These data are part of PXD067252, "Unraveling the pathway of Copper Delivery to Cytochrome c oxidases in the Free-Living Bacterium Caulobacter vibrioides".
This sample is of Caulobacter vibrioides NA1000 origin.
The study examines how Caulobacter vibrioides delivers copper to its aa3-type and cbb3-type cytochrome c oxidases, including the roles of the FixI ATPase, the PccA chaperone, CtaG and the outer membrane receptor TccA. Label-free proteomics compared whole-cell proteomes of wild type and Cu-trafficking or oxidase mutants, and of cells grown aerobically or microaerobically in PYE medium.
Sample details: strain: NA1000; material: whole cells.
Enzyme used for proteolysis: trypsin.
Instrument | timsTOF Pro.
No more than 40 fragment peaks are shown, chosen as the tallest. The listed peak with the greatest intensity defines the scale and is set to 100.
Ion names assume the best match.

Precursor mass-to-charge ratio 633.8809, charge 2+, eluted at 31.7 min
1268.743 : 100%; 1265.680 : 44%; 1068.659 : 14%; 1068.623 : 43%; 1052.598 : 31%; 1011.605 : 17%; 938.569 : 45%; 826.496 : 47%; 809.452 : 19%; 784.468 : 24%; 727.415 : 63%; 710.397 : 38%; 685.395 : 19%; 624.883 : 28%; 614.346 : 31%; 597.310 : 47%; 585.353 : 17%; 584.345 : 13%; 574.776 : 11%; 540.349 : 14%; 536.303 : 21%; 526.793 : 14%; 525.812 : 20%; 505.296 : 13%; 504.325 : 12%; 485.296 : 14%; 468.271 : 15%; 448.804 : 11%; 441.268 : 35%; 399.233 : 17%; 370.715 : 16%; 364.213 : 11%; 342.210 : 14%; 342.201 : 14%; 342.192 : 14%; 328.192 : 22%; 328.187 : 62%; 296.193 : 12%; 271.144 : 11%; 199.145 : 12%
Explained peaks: y4 (485.296); y5 (614.346); y6 (727.415); y6 2+ (364.213); y7 (826.496); y9 (1068.623); y10 2+ (584.345); b2 (199.145); b3 (328.187); b4 (441.268); b5 (540.349); b8 (938.569); y4-NH3 (468.271); y5-NH3 (597.310); y6-NH3 (710.397); y7-NH3 (809.452); y9-H2O 2+ (525.812); precursor-H2O 2+ (624.883); int VEL (342.201)
Proposed sequence: VVELVLERPGR
Posterior probability: 99%
Elemental formula: C56H99N17O16
Calculated mass: 1265.7456 Da
Precursor error: +1.3 ppm
Intensity explained: 56%
Backbone bonds with an ion: 8 of 10
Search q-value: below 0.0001
Taxon: Caulobacter vibrioides
Precursor neutral mass: 1265.747 Da